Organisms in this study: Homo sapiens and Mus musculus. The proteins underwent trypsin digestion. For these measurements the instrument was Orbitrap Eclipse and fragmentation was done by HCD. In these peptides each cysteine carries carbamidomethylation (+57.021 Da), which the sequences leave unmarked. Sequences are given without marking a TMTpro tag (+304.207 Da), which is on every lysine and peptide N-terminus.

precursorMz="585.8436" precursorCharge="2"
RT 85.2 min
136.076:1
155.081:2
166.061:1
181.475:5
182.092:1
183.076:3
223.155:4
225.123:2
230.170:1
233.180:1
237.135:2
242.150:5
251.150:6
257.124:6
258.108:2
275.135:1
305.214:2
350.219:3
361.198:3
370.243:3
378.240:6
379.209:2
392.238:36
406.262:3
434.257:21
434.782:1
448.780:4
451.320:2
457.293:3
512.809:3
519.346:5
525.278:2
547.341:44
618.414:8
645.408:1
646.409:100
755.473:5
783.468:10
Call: EIVHIQAG
How sure: tentative
Lower-ranked matches: EIVHLQAG [tentative]
Annotation for the first candidate: 223.155 (int HI-CO); 237.135 (int VH); 242.150 (int IQ); 251.150 (int HI); 257.124 (y3-H2O); 258.108 (y3-NH3); 275.135 (y3); 305.214 (intact tag); 350.219 (int IVH); 379.209 (int HIQ); 392.238 (b4++); 406.262 (a1); 434.257 (b1); 448.780 (b5++); 512.809 (b6++); 519.346 (a2); 525.278 (y5); 547.341 (b2); 618.414 (a3); 646.409 (b3); 755.473 (a4); 783.468 (b4)